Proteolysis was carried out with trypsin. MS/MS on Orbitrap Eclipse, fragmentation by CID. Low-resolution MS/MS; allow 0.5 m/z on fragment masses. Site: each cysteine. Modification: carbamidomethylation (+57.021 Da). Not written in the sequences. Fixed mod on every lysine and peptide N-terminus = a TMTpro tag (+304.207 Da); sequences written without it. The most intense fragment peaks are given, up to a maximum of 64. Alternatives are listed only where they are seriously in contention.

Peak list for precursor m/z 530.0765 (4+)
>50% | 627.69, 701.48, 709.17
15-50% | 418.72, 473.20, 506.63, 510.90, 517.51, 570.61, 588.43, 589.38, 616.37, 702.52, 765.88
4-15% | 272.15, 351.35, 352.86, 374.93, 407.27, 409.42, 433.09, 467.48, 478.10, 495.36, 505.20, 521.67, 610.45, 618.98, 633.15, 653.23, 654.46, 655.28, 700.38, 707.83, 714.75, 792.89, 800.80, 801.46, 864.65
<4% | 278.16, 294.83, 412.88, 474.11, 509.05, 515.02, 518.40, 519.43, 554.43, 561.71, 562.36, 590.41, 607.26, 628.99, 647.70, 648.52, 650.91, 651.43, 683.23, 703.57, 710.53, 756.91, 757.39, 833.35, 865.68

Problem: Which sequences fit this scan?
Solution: LVALYNQGHIKPR - almost certain, 99%

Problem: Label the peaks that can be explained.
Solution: y2 272.15, y3^2+ 352.86, y4^2+ 409.42, y9^3+ 473.20, y5^2+ 478.10, y6^2+ 506.63, y10^3+ 510.90, b2 517.51, b2 M+1 518.40, y7^2+ 570.61, b3 588.43, b3 M+1 589.38, b11^3+ 616.37, y8^2+ 627.69, b9^2+ 650.91, b4 701.48, b4 M+1 702.52, y9^2+ 709.17, y10^2+ 765.88, y11^2+ 801.46, b5 864.65, b5 M+1 865.68

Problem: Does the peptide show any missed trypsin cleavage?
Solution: The peptide contains none.